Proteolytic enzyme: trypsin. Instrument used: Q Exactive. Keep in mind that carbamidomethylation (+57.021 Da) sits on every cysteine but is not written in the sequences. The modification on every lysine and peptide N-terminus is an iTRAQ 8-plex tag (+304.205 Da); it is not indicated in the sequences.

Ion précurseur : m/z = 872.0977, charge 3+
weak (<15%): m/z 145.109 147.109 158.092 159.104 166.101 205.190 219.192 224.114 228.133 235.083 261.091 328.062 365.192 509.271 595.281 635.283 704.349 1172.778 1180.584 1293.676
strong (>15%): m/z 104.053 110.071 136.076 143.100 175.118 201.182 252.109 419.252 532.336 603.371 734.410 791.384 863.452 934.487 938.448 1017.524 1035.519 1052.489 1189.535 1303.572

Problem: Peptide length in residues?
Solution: Number of residues: 19.

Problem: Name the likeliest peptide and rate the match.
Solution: NLAMEATYINHNFSQQCLR
Reliability: 0.99

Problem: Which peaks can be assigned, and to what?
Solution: 104.053 (Imm-M), 110.071 (Imm-H), 136.076 (Imm-Y), 158.092 (y(1)-NH3), 175.118 (y(1)), 224.114 (int. NH-CO), 228.133 (int. IN), 252.109 (int. NH), 365.192 (int. INH), 419.252 (b(1)), 532.336 (b(2)), 595.281 (y(9)++), 603.371 (b(3)), 704.349 (y(5)), 734.410 (b(4)), 791.384 (y(6)), 863.452 (b(5)), 934.487 (b(6)), 938.448 (y(7)), 1017.524 (b(7)-H2O), 1035.519 (b(7)), 1052.489 (y(8)), 1180.584 (b(8)-H2O), 1189.535 (y(9)), 1293.676 (b(9)-H2O), 1303.572 (y(10))

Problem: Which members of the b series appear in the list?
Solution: b1, b2, b3, b4, b5, b6 and b7.

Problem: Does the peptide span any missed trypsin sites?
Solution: No site was missed.

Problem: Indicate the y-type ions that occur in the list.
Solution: y1, y5, y6, y7, y8, y9 and y10.

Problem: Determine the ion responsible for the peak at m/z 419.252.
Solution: That's b(1) at m/z 419.252, in other words the first residue (N), charge 1+.